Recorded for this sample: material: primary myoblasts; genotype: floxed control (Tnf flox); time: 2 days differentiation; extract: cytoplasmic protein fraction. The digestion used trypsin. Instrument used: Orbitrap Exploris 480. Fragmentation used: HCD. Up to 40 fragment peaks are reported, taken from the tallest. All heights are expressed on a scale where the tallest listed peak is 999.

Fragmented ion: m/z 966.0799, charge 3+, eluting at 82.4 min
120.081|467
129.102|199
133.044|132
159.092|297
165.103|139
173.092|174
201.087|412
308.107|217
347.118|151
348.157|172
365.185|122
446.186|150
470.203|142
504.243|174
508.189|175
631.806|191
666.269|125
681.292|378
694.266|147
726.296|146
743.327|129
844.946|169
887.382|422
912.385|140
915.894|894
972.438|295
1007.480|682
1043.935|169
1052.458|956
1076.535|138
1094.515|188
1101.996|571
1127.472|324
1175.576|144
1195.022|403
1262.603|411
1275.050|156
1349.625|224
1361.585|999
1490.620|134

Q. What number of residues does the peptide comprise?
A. Residues: 23.

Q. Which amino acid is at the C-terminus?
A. Arginine, i.e. R.

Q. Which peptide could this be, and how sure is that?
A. AEFC[Carbamidomethyl]WVC[Carbamidomethyl]LGPWEPHGSAWYNC[Carbamidomethyl]NR (99%)

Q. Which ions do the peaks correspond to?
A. Imm-F = 120.081, Imm-C(cam) = 133.044, Imm-W = 159.092, a2 = 173.092, b2 = 201.087, int FC[Carbamidomethyl] = 308.107, int C[Carbamidomethyl]W = 347.118, b3 = 348.157, int C[Carbamidomethyl]WV = 446.186, int GPWE = 470.203, b4 = 508.189, a5 = 666.269, y11++ = 681.292, b5 = 694.266, y5 = 726.296, y14++ = 887.382, y6 = 912.385, y15++ = 915.894, y16++ = 972.438, y17-NH3++ = 1043.935, y17++ = 1052.458, y18++ = 1101.996, y9 = 1127.472, y19++ = 1195.022, y20++ = 1275.050, y11 = 1361.585, y12 = 1490.620

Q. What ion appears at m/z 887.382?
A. The signal at m/z 887.382 corresponds to y14++, namely the last 14 residues (PWEPHGSAWYNCNR), charge 2+.